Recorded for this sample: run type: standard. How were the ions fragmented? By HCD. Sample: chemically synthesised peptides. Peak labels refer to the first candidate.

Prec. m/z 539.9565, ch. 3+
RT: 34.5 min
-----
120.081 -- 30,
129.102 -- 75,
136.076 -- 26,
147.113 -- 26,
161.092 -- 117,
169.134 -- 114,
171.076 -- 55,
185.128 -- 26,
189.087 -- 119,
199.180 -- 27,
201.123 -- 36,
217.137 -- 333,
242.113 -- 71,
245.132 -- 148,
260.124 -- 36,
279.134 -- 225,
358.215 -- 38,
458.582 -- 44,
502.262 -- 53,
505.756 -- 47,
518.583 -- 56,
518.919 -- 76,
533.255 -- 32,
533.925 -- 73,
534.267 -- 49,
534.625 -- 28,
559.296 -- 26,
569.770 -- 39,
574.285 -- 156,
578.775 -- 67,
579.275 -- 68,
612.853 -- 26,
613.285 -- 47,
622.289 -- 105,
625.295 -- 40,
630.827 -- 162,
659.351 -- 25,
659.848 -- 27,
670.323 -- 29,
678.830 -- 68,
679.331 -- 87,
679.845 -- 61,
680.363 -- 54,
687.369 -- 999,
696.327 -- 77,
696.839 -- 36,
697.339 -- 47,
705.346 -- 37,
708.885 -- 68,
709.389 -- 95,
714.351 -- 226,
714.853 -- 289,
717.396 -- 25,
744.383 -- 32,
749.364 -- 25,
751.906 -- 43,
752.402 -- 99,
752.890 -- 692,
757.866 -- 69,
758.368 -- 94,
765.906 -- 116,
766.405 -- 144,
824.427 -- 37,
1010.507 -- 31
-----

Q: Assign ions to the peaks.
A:
147.11	y1
625.30	y6
696.33	y7
824.43	y8
1010.51	y9
505.76	y9++
574.29	y10++
630.83	y11++
687.37	y12++
458.58	y12+++
752.89	y13++
502.26	y13+++
245.13	b2
358.22	b3
129.10	y1-H2O
744.38	y13-NH3++
217.14	a2
136.08	Imm-Y

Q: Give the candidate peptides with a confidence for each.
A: IMLLHWKASYNGGK
Match probability: 99%
Could also be: none close